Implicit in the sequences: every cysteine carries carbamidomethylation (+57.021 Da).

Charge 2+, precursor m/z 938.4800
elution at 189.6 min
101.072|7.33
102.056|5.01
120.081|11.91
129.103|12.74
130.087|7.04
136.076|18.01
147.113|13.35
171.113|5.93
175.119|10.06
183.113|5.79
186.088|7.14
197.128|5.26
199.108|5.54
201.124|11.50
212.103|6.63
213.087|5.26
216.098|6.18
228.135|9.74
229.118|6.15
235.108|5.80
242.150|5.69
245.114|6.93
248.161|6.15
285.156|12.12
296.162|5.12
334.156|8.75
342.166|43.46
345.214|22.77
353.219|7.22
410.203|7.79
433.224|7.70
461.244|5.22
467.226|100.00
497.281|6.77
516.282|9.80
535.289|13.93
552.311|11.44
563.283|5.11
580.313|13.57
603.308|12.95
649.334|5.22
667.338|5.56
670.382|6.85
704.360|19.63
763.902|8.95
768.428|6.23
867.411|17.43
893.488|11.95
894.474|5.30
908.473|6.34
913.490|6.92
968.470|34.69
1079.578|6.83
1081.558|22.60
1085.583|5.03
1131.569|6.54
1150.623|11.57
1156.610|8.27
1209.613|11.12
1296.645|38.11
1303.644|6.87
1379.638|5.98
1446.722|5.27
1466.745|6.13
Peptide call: [-17.0265]-QALNGLSQLTYTSGNPTK (near certain)
Mods: cyclisation to pyroglutamate on the N-terminus | Monoisotopic mass: 1874.9374 Da | Error: +4.3 ppm | Share of listed intensity explained: 65% | Taxon: Homo sapiens | Observed mass: 1874.945 Da | Residues whose order the peaks leave open: Q1-L3, G14-N15
Assignments:
101.072|7.33 (immonium Q)
102.056|5.01 (none)
120.081|11.91 (none)
129.103|12.74 (y1-H2O)
130.087|7.04 (y1-NH3)
136.076|18.01 (immonium Y)
147.113|13.35 (y1)
171.113|5.93 (internal GL)
175.119|10.06 (none)
183.113|5.79 (internal LS-H2O)
186.088|7.14 (none)
197.128|5.26 (none)
199.108|5.54 (internal PT)
201.124|11.50 (internal LS)
212.103|6.63 (internal NP)
213.087|5.26 (none)
216.098|6.18 (internal SQ)
228.135|9.74 (internal LN)
229.118|6.15 (none)
235.108|5.80 (none)
242.150|5.69 (internal QL)
245.114|6.93 (none)
248.161|6.15 (y2)
285.156|12.12 (internal LNG)
296.162|5.12 (b3)
334.156|8.75 (none)
342.166|43.46 (none)
345.214|22.77 (y3)
353.219|7.22 (none)
410.203|7.79 (b4)
433.224|7.70 (none)
461.244|5.22 (none)
467.226|100.00 (b5)
497.281|6.77 (none)
516.282|9.80 (y5)
535.289|13.93 (none)
552.311|11.44 (a6)
563.283|5.11 (b6-NH3)
580.313|13.57 (b6)
603.308|12.95 (y6)
649.334|5.22 (b7-H2O)
667.338|5.56 (b7)
670.382|6.85 (none)
704.360|19.63 (y7)
763.902|8.95 (none)
768.428|6.23 (none)
867.411|17.43 (y8)
893.488|11.95 (none)
894.474|5.30 (none)
908.473|6.34 (b9)
913.490|6.92 (none)
968.470|34.69 (y9)
1079.578|6.83 (none)
1081.558|22.60 (y10)
1085.583|5.03 (none)
1131.569|6.54 (none)
1150.623|11.57 (none)
1156.610|8.27 (none)
1209.613|11.12 (y11)
1296.645|38.11 (y12)
1303.644|6.87 (none)
1379.638|5.98 (none)
1446.722|5.27 (none)
1466.745|6.13 (y14)

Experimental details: The sample comes from Homo sapiens. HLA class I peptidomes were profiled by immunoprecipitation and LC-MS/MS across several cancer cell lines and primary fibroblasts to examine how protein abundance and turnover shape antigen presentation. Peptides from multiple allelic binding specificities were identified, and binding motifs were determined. Recorded for this sample: material: cells; extract: HLA class I bound peptides (immunoprecipitation); fraction: SCX fraction 1. Dissociation method: HCD.